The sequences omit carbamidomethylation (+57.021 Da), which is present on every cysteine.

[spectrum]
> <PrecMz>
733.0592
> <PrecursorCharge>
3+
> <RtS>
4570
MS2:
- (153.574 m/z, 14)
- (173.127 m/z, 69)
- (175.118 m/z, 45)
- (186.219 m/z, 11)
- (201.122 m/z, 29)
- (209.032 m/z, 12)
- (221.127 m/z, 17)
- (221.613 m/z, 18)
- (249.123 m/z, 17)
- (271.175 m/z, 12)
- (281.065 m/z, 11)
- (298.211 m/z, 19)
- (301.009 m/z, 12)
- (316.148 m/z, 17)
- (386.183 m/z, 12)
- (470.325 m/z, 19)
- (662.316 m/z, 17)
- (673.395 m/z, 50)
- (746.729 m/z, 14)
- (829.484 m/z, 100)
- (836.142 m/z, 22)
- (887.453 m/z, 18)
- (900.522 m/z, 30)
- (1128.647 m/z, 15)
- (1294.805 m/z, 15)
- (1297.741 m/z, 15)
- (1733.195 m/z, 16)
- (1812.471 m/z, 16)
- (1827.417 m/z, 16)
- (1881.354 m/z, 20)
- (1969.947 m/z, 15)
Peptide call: LSDAQTFHAVNLAGVSNIALR
Confidence in the match: 90%
Formula: C96H157N29O30 | Cleavages seen: 7 of 20 | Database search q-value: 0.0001 | From protein: 2-methylcitrate dehydratase (prpD, A0A0K2G6A2) | Position in protein: 167-187 | Species: Nitrospira moscoviensis | Neutral mass: 2196.156 Da | Residues whose order the peaks leave open: L1-S2, A4-H8, A9-L12, G14-V15, S16-L20
Peaks accounted for:
- a2, 173.127
- y1, 175.118
- b2, 201.122
- internal TF-CO, 221.127
- internal TF, 249.123
- y2-NH3, 271.175
- internal IAL, 298.211
- b3, 316.148
- internal TFH, 386.183
- y6, 673.395
- y8, 829.484
- y9, 900.522
- y13, 1297.741

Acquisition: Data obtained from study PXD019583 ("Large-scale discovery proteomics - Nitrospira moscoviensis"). Sample organism: Nitrospira moscoviensis. Sample conditions: run type: fraction series; strain: M-1; genome: NZ_CP011801.1; material: cells; medium: NOB mineral salts medium with nitrite; setting: membrane bioreactor, steady state; extract: soluble protein fraction, high pH reversed-phase fractionated; fraction: high pH fraction 7. Digestion was done with trypsin. These spectra were measured on Q Exactive.